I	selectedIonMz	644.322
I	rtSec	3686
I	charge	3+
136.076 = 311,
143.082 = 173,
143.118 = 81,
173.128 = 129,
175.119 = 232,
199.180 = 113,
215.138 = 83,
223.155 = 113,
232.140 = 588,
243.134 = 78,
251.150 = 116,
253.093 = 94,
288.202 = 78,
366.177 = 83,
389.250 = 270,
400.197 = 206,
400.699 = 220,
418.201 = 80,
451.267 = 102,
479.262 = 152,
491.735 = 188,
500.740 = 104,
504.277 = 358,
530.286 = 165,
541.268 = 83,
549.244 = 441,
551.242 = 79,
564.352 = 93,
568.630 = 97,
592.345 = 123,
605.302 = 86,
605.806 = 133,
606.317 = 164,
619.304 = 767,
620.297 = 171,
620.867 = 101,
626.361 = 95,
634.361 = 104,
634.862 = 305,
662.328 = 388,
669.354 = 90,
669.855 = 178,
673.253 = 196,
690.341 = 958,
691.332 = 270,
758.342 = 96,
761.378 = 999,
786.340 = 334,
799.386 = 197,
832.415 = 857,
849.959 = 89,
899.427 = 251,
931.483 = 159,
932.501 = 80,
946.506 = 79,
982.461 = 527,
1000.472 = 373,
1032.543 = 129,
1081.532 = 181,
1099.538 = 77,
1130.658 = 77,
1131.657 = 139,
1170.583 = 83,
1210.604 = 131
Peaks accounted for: 175.12 = y(1) +R; 288.20 = y(2) +L; 389.25 = y(3) +T; 504.28 = y(4) +D; 619.30 = y(5) +D; 690.34 = y(6) +A; 761.38 = y(7) +A; 832.42 = y(8) +A; 931.48 = y(9) +V; 673.25 = b(6); 786.34 = b(7) +I; 899.43 = b(8) +L; 1000.47 = b(9) +T; 500.74 = b(9)++; 1099.54 = b(10) +V; 1170.58 = b(11) +A; 982.46 = b(9)-H2O; 491.74 = b(9)-H2O++; 1081.53 = b(10)-H2O; 541.27 = b(10)-H2O++; 758.34 = a(7); 143.08 = AA internal; 215.14 = LT internal; 223.16 = HI-CO internal; 251.15 = HI internal; 136.08 = imm. Y
Interpretation: AGYDEHILTVAAADDTLR - 99%
Modified residues: none; Elemental formula: C83H131N23O30; Monoisotopic mass: 1929.9432 Da; Share of listed intensity explained: 57%; Cleavages seen: 12 of 17; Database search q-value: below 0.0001; Source protein: Acetylornithine aminotransferase (argD, A1B3N9); Location: 345-362; Species: Paracoccus denitrificans; Neutral mass: 1929.944 Da; Residues whose order the peaks leave open: A1-H6
Probably co-isolated: LLDHIKPDVVHIMADGR (3+, m/z 643.68): 232.14 = y(2); 418.20 = y(4); 479.26 = b(4); 549.24 = y(5); 592.35 = b(5); 662.33 = y(6); 799.39 = y(7); 1130.66 = b(10)

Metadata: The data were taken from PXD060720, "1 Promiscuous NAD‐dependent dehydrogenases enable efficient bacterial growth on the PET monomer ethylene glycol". In terms of species, the sample is from Paracoccus denitrificans SD1. Recorded for this sample: material: cells. Protease: trypsin. The measurements used Orbitrap Exploris 480 as the mass spectrometer and HCD for fragmentation.